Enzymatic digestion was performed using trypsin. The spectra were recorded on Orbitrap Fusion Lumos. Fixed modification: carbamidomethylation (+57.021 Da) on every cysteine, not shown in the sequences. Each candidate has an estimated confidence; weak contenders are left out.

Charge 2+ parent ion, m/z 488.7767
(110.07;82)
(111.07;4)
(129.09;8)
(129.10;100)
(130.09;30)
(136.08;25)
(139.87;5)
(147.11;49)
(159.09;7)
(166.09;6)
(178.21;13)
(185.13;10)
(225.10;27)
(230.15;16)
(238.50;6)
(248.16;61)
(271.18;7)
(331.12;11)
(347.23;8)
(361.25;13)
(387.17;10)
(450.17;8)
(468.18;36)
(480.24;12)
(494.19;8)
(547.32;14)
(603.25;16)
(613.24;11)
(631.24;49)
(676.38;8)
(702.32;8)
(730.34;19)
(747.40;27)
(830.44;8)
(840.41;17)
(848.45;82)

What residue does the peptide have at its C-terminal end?
It is lysine (K).

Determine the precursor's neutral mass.
975.539 Da, found by subtracting 1.00728 from the m/z and multiplying the difference by 2.

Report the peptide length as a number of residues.
8 residues in total.

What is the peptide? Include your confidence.
KTAEWLTK
Match confidence: 0.99
Other candidates: nothing close

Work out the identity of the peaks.
147.11 (y1); 248.16 (y2); 361.25 (y3); 547.32 (y4); 747.40 (y6); 848.45 (y7); 230.15 (b2); 830.44 (b7); 129.10 (y1-H2O); 130.09 (y1-NH3); 387.17 (int AEW); 159.09 (imm W)

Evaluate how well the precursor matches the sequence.
Computed m/z 488.7767, giving -0.1 ppm error.

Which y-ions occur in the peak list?
y1, y2, y3, y4, y6 and y7.